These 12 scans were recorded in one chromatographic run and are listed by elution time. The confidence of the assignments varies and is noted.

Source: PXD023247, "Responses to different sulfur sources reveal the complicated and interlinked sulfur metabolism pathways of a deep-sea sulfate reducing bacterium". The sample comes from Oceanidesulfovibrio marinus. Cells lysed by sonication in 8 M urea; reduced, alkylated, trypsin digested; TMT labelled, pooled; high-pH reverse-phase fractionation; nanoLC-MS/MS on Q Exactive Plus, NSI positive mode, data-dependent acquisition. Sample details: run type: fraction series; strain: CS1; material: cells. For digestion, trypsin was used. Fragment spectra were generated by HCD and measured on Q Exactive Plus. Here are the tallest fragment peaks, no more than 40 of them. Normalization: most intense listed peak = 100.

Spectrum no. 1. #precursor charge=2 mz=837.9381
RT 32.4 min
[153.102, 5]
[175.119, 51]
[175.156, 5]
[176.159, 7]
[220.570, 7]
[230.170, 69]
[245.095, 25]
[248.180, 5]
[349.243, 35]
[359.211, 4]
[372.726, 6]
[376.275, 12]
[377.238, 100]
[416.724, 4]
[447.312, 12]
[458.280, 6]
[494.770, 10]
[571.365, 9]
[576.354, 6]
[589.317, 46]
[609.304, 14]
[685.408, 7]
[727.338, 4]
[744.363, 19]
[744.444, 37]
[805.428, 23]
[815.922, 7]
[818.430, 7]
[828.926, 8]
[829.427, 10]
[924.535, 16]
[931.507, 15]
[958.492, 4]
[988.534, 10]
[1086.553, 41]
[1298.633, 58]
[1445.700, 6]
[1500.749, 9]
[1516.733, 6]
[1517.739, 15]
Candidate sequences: {"(+229.16)-FPN(+0.98)GATLPANTADR": 0.80, "something else": 0.20}
Assigned peaks: y1 175.119; whole tag 230.170; a1 349.243; b1 377.238; b3 589.317; y7-NH3 727.338; y7 744.363; b6 818.430; precursor-H2O++ 828.926; precursor-NH3++ 829.427; b7 931.507; y9 958.492; y11 1086.553; y13 1298.633; b13 1500.749

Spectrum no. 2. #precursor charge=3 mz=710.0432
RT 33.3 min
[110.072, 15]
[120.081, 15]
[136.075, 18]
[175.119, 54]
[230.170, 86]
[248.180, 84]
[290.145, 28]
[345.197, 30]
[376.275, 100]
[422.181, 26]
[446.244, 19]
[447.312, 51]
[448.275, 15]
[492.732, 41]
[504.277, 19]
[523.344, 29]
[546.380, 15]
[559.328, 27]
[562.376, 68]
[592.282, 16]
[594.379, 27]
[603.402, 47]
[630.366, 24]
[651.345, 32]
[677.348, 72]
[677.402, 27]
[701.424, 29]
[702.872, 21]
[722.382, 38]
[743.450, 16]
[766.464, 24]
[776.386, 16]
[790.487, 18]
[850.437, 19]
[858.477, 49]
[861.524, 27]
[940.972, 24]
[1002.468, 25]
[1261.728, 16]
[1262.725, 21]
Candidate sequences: {"(+229.16)-DAQGDAGTGLVM(+15.99)YGVAK(+229.16) as its M+1 isotope": 0.90}
Theoretical neutral mass: 2126.1084 Da
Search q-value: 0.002
Order not fixed by the main ion series: A2-G9, L10-M12
Assigned peaks: imm(Y) 136.075; whole tag 230.170; b1 345.197; y1 376.275; y2 447.312; y3 546.380; y4 603.402; y5 766.464; b9 1002.468

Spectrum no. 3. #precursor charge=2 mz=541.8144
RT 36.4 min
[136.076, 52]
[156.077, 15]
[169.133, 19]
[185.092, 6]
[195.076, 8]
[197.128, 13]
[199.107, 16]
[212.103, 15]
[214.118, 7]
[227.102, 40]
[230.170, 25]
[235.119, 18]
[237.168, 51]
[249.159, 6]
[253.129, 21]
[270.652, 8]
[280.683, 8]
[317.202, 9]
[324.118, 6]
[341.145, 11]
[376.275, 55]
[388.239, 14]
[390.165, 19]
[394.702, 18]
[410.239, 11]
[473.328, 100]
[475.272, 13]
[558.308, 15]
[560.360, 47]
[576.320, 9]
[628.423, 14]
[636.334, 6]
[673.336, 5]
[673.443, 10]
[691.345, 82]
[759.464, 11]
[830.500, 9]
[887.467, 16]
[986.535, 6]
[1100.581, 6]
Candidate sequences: {"(+229.16)-TILAMAPH": 0.75, "something else": 0.25}
Assigned peaks: y1 156.077; whole tag 230.170; y2-H2O 235.119; y2 253.129; b4 628.423; b5 759.464; b6 830.500

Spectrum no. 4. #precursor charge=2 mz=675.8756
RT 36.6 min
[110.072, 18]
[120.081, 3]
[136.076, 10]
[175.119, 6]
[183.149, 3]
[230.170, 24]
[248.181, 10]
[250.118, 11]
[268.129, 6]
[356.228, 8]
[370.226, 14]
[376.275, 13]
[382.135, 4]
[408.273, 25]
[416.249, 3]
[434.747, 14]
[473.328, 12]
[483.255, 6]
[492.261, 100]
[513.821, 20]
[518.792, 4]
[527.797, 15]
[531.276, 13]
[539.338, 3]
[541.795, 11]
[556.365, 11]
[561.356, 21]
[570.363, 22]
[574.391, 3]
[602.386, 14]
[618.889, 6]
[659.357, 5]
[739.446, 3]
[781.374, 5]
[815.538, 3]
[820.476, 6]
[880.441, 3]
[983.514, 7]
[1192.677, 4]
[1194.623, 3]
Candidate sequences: {"(+229.16)-WN(+0.98)EFAPK(+229.16)": 0.60, "something else": 0.40}
Assigned peaks: imm(F) 120.081; whole tag 230.170; y1 376.275; b1 416.249; y2 473.328; b2 531.276; y5 820.476

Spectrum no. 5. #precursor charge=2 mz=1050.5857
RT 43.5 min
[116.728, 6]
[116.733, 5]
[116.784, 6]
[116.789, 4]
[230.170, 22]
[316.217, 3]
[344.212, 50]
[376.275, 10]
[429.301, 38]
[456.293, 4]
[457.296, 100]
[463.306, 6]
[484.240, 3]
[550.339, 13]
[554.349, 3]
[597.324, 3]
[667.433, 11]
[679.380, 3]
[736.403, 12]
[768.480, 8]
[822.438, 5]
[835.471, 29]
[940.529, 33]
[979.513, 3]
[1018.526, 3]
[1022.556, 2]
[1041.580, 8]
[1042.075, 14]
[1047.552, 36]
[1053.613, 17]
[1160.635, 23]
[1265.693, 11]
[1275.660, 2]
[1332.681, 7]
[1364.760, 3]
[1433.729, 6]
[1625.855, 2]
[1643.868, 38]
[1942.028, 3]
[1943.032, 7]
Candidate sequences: {"(+229.16)-NIPLTGDIPDVGESSK(+229.16)": 0.99}
Theoretical neutral mass: 2099.1516 Da
Mass error: +2.5 ppm
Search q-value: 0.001
Order not fixed by the main ion series: P9-D10
Assigned peaks: whole tag 230.170; a1 316.217; b1 344.212; y1 376.275; a2 429.301; b2 457.296; y2 463.306; internal-PLTGD 484.240; y3 550.339; b3 554.349; internal-PLTGDI 597.324; b4 667.433; y4 679.380; y5 736.403; b5 768.480; y14++ 822.438; y6 835.471; b7 940.529; precursor-H2O++ 1041.580; precursor-NH3++ 1042.075; y8 1047.552; b8 1053.613; y9 1160.635; b10 1265.693; y10 1275.660; y11 1332.681; b11 1364.760; y12 1433.729; y14-H2O 1625.855; y14 1643.868

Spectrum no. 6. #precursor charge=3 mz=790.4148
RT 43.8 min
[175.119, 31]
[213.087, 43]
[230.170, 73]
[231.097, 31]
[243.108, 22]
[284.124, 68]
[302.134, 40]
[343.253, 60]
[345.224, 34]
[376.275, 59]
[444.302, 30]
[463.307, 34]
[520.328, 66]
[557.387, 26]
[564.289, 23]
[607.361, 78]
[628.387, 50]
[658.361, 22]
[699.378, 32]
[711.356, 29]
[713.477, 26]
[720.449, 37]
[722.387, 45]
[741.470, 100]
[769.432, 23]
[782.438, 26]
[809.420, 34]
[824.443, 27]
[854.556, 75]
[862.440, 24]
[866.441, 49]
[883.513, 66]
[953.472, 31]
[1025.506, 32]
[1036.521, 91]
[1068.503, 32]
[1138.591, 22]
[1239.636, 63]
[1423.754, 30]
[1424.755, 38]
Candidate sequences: {"(+229.16)-VLEGILGGGSSTDSGSDSGSK(+229.16) as its M+1 isotope": 0.98}
Theoretical neutral mass: 2367.2171 Da
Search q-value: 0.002
Order not fixed by the main ion series: V1-G4, G7-T12
Assigned peaks: whole tag 230.170; y1 376.275; y2 463.307; y3 520.328; y4 607.361; b4 628.387; a5 713.477; y5 722.387; b5 741.470; y6 809.420; b6 854.556; y7 866.441; y8 953.472; y9 1068.503

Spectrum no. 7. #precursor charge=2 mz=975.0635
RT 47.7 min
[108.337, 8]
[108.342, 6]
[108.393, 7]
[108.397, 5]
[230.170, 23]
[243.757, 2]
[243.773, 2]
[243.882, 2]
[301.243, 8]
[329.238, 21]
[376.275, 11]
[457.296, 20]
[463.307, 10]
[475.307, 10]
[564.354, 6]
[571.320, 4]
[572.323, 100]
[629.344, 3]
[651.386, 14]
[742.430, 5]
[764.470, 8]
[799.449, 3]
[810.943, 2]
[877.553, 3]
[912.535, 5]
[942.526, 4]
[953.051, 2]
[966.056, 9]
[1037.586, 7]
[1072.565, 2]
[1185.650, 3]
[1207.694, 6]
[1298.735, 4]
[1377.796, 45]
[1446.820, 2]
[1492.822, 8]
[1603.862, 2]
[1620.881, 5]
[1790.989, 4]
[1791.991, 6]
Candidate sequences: {"(+229.16)-VQN(+0.98)GLGIC(+57.02)ILSTSK(+229.16)": 0.99}
Theoretical neutral mass: 1948.1069 Da
Mass error: +2.8 ppm
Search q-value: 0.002
Order not fixed by the main ion series: none
Assigned peaks: whole tag 230.170; a1 301.243; b1 329.238; y1 376.275; b2 457.296; y2 463.307; y3 564.354; b3 572.323; b4 629.344; y4 651.386; b5 742.430; y5 764.470; b6 799.449; y13++ 810.943; y6 877.553; b7 912.535; precursor-H2O++ 966.056; y7 1037.586; b8 1072.565; b9 1185.650; y9 1207.694; b10 1298.735; y11 1377.796; y12 1492.822; y13-NH3 1603.862; y13 1620.881

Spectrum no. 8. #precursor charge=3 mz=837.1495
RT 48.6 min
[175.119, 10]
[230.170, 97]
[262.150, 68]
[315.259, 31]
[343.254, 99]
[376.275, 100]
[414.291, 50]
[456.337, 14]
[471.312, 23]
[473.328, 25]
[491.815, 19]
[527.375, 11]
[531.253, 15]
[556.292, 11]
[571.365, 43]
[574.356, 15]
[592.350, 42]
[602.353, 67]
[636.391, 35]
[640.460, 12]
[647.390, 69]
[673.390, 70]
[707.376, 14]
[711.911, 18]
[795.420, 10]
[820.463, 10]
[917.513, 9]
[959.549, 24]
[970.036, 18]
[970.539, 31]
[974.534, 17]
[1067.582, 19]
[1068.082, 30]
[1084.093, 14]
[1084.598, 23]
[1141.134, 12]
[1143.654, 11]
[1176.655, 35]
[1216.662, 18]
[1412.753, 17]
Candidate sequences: {"(+229.16)-IIN(+0.98)VVGRPVDELGPIDTDK(+229.16)": 0.99}
Theoretical neutral mass: 2508.4205 Da
Mass error: +2.5 ppm
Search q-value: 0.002
Order not fixed by the main ion series: V4-R7, P8-D10, T17-D18
Assigned peaks: whole tag 230.170; a1 315.259; b1 343.254; y1 376.275; b2 456.337; b7++ 491.815; b3 571.365; y3 592.350; b10++ 647.390; y4 707.376; b11++ 711.911; y5 820.463; y6 917.513; b16++ 959.549; y16++ 970.036; y16++ 13C 970.539; y7 974.534; b18++ 1067.582; b18++ 13C 1068.082; y18++ 1084.093; y18++ 13C 1084.598; y9 1216.662; y11-H2O 1412.753

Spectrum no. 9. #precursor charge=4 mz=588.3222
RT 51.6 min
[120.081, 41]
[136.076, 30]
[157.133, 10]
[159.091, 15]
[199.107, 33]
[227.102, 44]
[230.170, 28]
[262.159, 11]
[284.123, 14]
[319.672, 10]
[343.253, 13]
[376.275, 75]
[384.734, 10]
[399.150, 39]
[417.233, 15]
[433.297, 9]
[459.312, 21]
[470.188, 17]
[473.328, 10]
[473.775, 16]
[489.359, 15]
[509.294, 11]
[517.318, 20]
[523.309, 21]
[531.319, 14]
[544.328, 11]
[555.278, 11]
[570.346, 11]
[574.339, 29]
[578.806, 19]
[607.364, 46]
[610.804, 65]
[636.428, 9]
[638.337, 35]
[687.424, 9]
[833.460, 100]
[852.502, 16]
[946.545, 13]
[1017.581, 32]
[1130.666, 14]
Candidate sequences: {"(+229.16)-IYTPEIALPEGDALDM(+15.99)K(+229.16)": 0.99}
Theoretical neutral mass: 2349.2543 Da
Mass error: +2.3 ppm
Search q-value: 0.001
Order not fixed by the main ion series: Y2-T3, P4-E5, P9-L14
Assigned peaks: imm(Y) 136.076; internal-TP 199.107; internal-PE 227.102; whole tag 230.170; y2++ 262.159; internal-PEG 284.123; y3++ 319.672; b1 343.253; y1 376.275; internal-PEGD 399.150; y2-CH4SO 459.312; internal-PEGDA 470.188; y2 523.309; y3-CH4SO 574.339; y9-CH4SO++ 578.806; b3 607.364; y9++ 610.804; y3 638.337; y4-CH4SO 687.424; b5 833.460; b6 946.545; b7 1017.581; b8 1130.666

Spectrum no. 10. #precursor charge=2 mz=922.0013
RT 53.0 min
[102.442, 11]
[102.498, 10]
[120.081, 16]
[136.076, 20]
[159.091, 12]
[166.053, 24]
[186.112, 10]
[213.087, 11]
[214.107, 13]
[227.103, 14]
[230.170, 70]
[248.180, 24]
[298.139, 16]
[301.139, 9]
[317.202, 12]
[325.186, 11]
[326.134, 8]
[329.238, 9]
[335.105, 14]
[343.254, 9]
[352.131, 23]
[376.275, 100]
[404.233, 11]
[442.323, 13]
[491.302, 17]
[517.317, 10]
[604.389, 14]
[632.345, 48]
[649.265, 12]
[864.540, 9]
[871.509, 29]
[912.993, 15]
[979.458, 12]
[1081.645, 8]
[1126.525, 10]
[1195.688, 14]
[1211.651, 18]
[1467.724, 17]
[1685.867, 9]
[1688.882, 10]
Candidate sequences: {"(+229.16)-SSIDSMEFLLDK(+229.16)": 0.99}
Theoretical neutral mass: 1841.9850 Da
Mass error: +1.6 ppm
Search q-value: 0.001
Order not fixed by the main ion series: S5-E7
Assigned peaks: imm(F) 120.081; whole tag 230.170; b1 317.202; y1 376.275; b2 404.233; y2 491.302; b3 517.317; y3 604.389; b4 632.345; y5 864.540; precursor-H2O++ 912.993; b7 979.458; b8 1126.525; y8 1211.651; b11 1467.724

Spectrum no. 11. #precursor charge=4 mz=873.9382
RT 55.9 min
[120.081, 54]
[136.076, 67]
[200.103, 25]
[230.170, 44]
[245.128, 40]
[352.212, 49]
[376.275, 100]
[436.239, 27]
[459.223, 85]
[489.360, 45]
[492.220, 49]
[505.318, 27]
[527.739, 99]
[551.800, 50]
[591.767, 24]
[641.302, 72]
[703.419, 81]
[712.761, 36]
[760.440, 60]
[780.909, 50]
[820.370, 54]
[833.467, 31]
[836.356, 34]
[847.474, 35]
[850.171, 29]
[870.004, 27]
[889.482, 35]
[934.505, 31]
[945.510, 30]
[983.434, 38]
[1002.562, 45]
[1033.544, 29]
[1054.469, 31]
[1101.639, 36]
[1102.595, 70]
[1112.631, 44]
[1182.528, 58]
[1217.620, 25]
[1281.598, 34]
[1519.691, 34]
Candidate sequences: {"(+229.16)-MSQEDYAQVFTSGIEP(+15.99)FVDPASSGPTEK(+229.16) as its M+1 isotope": 0.90}
Theoretical neutral mass: 3490.6856 Da
Order not fixed by the main ion series: M1-D5, F10-V18, P20-A21, P25-T26
Assigned peaks: imm(F) 120.081; imm(Y) 136.076; internal-AQ 200.103; whole tag 230.170; y4++ 352.212; y1 376.275; internal-FVDP 459.223; y2 505.318; y9++ 551.800; y4 703.419; y5 760.440; b5 820.370; y6 847.474; y7 934.505; b6 983.434; b7 1054.469; y9 1102.595; b8 1182.528; y10 1217.620; b9 1281.598

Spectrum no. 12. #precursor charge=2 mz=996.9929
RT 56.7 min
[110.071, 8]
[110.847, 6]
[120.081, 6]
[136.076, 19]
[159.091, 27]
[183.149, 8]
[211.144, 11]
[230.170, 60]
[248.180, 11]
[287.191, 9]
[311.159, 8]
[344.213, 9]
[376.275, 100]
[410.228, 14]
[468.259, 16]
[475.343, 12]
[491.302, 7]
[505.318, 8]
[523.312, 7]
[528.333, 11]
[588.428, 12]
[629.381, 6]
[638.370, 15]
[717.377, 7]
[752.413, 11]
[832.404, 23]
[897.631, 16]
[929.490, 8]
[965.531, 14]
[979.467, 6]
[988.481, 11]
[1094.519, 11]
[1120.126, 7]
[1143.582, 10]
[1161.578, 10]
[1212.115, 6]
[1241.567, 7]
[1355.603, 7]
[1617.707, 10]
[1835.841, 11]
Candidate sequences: {"(+229.16)-GGPFEDFFN(+0.98)NFDK(+229.16)": 0.95}
Theoretical neutral mass: 1991.9671 Da
Mass error: +2.1 ppm
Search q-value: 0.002
Order not fixed by the main ion series: P3-E5, F8-N9
Assigned peaks: imm(F) 120.081; whole tag 230.170; b1 287.191; b2 344.213; y1 376.275; y2 491.302; y3 638.370; b5 717.377; y4 752.413; b6 832.404; b7 979.467; precursor-NH3++ 988.481; y7 1161.578; b9 1241.567; b10 1355.603; b12 1617.707